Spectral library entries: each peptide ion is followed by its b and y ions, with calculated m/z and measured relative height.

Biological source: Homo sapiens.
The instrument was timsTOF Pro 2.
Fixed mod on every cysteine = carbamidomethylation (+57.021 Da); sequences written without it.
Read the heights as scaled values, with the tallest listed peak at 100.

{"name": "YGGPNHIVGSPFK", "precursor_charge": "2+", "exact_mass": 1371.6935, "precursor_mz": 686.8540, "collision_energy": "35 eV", "mass_to_charge": [294.181, 375.166, 391.234, 478.266, 489.209, 535.287, 626.268, 634.356, 739.352, 747.440, 838.421, 884.499, 895.442, 982.474, 1095.595, 1152.616, 1209.637], "int": [14, 47, 100, 75, 47, 61, 49, 44, 48, 23, 24, 41, 39, 34, 12, 12, 11], "ann": ["y2", "b4", "y3", "y4", "b5", "y5", "b6", "y6", "b7", "y7", "b8", "y8", "b9", "b10", "y10", "y11", "y12"]}

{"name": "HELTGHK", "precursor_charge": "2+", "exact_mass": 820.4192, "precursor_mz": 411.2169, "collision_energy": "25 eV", "mass_to_charge": [284.172, 341.193, 380.193, 481.241, 538.262, 555.325, 675.321, 684.367], "int": [39, 56, 78, 76, 100, 17, 41, 20], "ann": ["y2", "y3", "b3", "b4", "b5", "y5", "b6", "y6"]}

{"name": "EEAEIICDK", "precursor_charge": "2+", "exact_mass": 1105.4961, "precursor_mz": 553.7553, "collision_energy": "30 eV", "mass_to_charge": [259.092, 262.140, 330.130, 422.170, 459.172, 535.254, 572.256, 648.339, 777.381, 848.418, 977.461], "int": [54, 100, 7, 59, 8, 96, 17, 51, 35, 7, 7], "ann": ["b2", "y2", "b3", "y3", "b4", "y4", "b5", "y5", "y6", "y7", "y8"]}

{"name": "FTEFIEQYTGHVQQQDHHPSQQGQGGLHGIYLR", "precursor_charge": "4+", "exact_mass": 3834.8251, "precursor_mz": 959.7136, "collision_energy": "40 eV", "mass_to_charge": [525.234, 638.318, 805.924, 895.420, 985.558], "int": [19, 19, 100, 19, 52], "ann": ["b4", "b5", "y15^2", "b7", "y9"]}

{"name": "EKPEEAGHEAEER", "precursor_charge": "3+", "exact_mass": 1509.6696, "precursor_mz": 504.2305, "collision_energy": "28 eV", "mass_to_charge": [304.162, 385.675, 433.204, 449.704, 504.225, 504.241, 514.226, 578.747, 627.273, 633.284, 741.341, 770.343, 827.364, 878.400, 898.401, 1027.444, 1156.487], "int": [20, 18, 24, 24, 22, 19, 11, 26, 100, 33, 5, 21, 19, 9, 16, 8, 4], "ann": ["y2", "y6^2", "y3", "y8^2", "b9^2", "y4", "y9^2", "y10^2", "y11^2", "y5", "b7", "y6", "y7", "b8", "y8", "y9", "y10"]}